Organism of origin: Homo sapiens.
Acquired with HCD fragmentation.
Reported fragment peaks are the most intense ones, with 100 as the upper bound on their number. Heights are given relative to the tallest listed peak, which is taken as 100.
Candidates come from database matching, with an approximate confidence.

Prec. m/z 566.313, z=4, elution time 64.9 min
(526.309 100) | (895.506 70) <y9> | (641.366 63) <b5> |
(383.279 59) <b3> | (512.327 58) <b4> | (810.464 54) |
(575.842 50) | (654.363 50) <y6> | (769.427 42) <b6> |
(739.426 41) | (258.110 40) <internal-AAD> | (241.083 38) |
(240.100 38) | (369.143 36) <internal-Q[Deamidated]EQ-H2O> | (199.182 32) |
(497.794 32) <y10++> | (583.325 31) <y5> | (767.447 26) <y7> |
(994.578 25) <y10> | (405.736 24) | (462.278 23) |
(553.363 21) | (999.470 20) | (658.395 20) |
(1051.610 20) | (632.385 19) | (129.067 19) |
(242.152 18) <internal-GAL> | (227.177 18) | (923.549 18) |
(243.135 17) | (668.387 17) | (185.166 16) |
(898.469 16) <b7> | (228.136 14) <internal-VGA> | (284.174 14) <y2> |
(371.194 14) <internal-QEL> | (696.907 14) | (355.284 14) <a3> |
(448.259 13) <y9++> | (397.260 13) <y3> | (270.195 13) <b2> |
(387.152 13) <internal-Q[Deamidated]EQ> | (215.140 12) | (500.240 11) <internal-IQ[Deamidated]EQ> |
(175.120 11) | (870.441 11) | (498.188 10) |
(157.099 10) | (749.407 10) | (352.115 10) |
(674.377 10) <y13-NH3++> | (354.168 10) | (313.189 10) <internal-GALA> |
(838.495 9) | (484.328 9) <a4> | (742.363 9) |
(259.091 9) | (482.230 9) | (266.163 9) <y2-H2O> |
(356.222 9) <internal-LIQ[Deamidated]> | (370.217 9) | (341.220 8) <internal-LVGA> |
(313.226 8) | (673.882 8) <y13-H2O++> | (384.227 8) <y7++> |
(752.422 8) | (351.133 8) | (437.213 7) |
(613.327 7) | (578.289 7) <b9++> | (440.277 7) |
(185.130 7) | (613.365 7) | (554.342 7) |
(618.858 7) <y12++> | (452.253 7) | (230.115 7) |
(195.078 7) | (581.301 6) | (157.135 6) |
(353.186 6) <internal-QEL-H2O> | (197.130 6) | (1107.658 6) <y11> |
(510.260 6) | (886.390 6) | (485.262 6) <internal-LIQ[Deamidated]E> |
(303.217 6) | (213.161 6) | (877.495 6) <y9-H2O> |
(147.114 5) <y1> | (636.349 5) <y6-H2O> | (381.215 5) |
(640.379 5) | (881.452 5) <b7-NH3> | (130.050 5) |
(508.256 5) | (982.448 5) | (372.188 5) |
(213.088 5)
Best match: RLIQ[Deamidated]EQEQELVGALAADLHK, 99%
Modifications: deamidation on Q4
Chemical formula: C98H164N28O33
Protein match: Aldehyde dehydrogenase, dimeric NADP-preferring (ALDH3A1, P30838)
Measured neutral mass: 2261.223 Da
Order not shown by the fragments: R1-L2, G12-A13, A16-D17